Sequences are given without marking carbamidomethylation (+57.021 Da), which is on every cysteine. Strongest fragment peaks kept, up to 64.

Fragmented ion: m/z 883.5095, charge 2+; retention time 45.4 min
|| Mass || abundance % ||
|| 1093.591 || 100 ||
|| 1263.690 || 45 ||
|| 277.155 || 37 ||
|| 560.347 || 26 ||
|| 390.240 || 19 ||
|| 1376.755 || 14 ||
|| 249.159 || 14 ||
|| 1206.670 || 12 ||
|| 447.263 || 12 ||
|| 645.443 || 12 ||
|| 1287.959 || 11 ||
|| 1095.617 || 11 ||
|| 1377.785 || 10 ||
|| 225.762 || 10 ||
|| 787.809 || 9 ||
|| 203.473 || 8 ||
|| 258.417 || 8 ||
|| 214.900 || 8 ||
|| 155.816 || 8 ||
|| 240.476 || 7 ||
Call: YLLIGLPTTVFVASSGK (highly likely)
Mods: none
Elemental formula: C84H136N18O23
Calculated mass: 1765.0026 Da
Precursor error: +1.1 ppm
Bonds covered: 5 of 16
Protein: Thiol-disulfide oxidoreductase ResA (resA, A0A0D8FRP4)
Position in protein: 169-185
Precursor neutral mass: 1765.004 Da
Residues whose order the peaks leave open: Y1-L2, P7-K17
Ions assigned:
mz,ion
249.159,a2
277.155,b2
390.240,b3
447.263,internal TVFV
560.347,b5
1093.591,y11
1206.670,y12
1263.690,y13

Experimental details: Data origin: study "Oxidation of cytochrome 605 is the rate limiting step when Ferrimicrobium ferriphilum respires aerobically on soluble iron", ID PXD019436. Sampled organism(s): Ferrimicrobium acidiphilum DSM 19497. Recorded for this sample: strain: DSM 19497; material: cells. Cleaved with trypsin. Instrument = Orbitrap Fusion; fragmentation = HCD.